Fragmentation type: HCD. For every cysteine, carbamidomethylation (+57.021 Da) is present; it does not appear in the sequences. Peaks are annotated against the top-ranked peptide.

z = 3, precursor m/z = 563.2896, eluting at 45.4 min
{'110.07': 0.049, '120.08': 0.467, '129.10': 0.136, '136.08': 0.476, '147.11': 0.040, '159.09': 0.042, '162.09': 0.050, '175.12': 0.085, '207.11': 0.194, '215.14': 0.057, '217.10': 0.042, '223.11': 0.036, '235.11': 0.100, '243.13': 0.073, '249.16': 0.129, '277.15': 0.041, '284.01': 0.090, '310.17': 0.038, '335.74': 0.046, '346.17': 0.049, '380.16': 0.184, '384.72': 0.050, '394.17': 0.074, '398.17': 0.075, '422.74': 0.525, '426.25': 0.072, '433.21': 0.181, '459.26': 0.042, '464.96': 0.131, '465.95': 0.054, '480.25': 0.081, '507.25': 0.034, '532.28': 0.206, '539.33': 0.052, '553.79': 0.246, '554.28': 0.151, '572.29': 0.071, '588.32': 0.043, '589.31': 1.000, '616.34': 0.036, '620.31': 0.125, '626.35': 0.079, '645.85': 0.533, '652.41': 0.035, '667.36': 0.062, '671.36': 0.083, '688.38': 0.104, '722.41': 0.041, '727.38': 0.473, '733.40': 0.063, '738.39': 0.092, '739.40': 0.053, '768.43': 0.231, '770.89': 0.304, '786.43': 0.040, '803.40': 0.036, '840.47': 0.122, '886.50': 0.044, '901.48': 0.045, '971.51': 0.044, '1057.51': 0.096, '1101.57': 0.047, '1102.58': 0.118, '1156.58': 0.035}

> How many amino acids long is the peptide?
16 amino acid residues.

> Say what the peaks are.
| m/z | ion |
|---|---|
| 175.12 | y1 |
| 688.38 | y7 |
| 422.74 | y9++ |
| 480.25 | y10++ |
| 553.79 | y11++ |
| 645.85 | y13++ |
| 727.38 | y14++ |
| 770.89 | y15++ |
| 235.11 | b2 |
| 398.17 | b3 |
| 572.29 | y6-NH3 |
| 671.36 | y7-NH3 |
| 217.10 | b2-H2O |
| 380.16 | b3-H2O |
| 207.11 | a2 |
| 249.16 | int YI-CO |
| 277.15 | int YI |
| 120.08 | imm F |
| 136.08 | imm Y |

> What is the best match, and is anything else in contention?
* FSYIAFDGVVGSGGRR 99%

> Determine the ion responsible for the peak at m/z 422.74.
It is y9++ at m/z 422.74: the last 9 residues (GVVGSGGRR), charge 2+.

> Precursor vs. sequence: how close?
The theoretical m/z is 563.2899, which gives an error of -0.5 ppm.